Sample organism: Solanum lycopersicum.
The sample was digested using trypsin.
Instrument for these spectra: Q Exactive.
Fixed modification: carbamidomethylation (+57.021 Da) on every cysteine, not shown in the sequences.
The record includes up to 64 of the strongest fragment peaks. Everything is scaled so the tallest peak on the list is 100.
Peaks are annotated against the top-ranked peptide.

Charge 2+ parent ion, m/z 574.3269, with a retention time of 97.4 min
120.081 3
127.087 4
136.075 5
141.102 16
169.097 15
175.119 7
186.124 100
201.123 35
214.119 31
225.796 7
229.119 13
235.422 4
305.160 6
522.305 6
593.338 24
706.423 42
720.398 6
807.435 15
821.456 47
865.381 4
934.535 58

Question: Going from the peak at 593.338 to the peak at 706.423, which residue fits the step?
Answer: The spacing of 113.085 matches leucine or isoleucine (L/I), whose residue mass is 113.084.

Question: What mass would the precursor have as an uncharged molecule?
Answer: The calculation (m/z − 1.00728) × 2 returns 1146.639 Da.

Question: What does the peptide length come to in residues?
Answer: Length: 10 residues.

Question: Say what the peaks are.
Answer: y1 at 175.119, y4 at 522.305, y5 at 593.338, y6 at 706.423, y7 at 821.456, y8 at 934.535, b2 at 214.119, y2-NH3 at 305.160, a2 at 186.124, int(SI) at 201.123, int(LD) at 229.119, F immonium at 120.081

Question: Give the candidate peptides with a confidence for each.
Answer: NVLDIASIFR, probability 0.99

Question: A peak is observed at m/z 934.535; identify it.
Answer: At m/z 934.535 the ion is y8, which denotes the last 8 residues (LDIASIFR), charge 1+.

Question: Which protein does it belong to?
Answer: ACT domain-containing protein (LOC101265999, A0A3Q7J6Z4), residues 409 to 418.

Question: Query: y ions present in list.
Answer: y1, y4, y5, y6, y7 and y8.